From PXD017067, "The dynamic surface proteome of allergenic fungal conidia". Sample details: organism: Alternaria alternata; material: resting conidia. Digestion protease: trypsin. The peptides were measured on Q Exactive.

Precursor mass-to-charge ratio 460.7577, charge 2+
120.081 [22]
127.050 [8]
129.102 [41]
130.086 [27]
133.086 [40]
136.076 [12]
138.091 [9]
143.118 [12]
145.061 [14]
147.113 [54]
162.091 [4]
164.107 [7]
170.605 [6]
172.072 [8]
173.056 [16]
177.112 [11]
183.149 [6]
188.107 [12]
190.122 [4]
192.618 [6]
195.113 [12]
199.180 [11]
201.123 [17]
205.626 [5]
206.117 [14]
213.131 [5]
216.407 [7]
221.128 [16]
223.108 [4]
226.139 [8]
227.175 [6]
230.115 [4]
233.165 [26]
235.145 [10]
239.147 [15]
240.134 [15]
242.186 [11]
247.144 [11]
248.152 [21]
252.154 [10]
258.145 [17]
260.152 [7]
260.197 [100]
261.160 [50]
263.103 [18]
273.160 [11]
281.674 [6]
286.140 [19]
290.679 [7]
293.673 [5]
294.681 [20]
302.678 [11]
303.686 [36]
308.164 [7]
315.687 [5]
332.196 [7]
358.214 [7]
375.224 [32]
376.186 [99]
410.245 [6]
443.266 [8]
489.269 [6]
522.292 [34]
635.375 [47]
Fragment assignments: y2 (260.197) | int. LFD (376.186) | y1 (147.113) | y5 (635.375) | y1-H2O (129.102) | y4 (522.292) | y3 (375.224) | y1-NH3 (130.086) | immonium F (120.081) | b3 (286.140) | a3 (258.145) | b2 (173.056) | a2 (145.061) | y2-H2O (242.186) | int. ILFD (489.269)
Peptide matches:
#1 DGILFDIK	99%
Modified residues: none; Elemental formula: C43H69N9O13; Calculated mass: 919.5015 Da; Precursor mass error: -0.7 ppm; Cleavages seen: 6 of 7; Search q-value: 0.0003; Peptide ends: one end was not made by the enzyme